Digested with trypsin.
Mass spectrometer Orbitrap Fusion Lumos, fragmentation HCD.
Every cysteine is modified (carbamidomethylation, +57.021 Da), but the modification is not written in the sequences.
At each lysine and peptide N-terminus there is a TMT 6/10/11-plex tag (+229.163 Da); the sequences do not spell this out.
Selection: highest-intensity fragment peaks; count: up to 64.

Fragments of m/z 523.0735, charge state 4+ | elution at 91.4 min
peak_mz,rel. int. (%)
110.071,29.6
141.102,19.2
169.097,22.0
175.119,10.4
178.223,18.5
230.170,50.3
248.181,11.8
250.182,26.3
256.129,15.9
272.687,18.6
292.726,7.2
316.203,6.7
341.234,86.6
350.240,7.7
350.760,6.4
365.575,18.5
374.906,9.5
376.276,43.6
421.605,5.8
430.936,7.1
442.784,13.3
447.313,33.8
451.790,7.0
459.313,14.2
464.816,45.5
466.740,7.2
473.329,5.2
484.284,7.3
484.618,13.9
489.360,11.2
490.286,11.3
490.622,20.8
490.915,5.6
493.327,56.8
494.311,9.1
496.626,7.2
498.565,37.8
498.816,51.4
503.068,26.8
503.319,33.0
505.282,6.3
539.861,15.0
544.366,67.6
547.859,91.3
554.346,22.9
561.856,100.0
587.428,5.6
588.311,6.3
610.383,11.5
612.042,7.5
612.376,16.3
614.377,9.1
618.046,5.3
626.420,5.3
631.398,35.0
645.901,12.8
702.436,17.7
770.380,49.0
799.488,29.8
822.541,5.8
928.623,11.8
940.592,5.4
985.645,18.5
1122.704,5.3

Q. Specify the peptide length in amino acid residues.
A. It has 14 residues.

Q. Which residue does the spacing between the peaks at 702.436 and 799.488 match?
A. Observed difference: 97.052. Matching residue: proline (P). Residue mass: 97.053.

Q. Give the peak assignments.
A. 561.856 b6^2, 544.366 y3, 493.327 b5^2, 230.170 whole tag, 464.816 b4^2, 376.276 y1, 631.398 y4, 447.313 y2, 799.488 y6, 110.071 imm H, 169.097 int. PA, 141.102 int. PA-28, 272.687 y3^2, 985.645 b5, 702.436 y5, 256.129 int. PAS, 645.901 b8^2, 928.623 b4, 610.383 b7^2, 374.906 b6^3, 614.377 y4-17, 430.936 b8^3, 316.203 y4^2, 350.760 b2^2, 587.428 b1, 1122.704 b6

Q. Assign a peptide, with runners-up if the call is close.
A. KLLDGHPAPASPAK
Confidence: high, 99%

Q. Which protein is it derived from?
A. Transmembrane protein 176B (Tmem176b, Q9R1Q6), residues 243 to 256.

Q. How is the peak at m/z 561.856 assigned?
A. The peak at m/z 561.856 belongs to b6^2, i.e. the first 6 residues (KLLDGH), charge 2+.

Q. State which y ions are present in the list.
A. y1, y2, y3, y4, y5 and y6.

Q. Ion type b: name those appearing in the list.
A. b1, b2, b4, b5, b6, b7 and b8.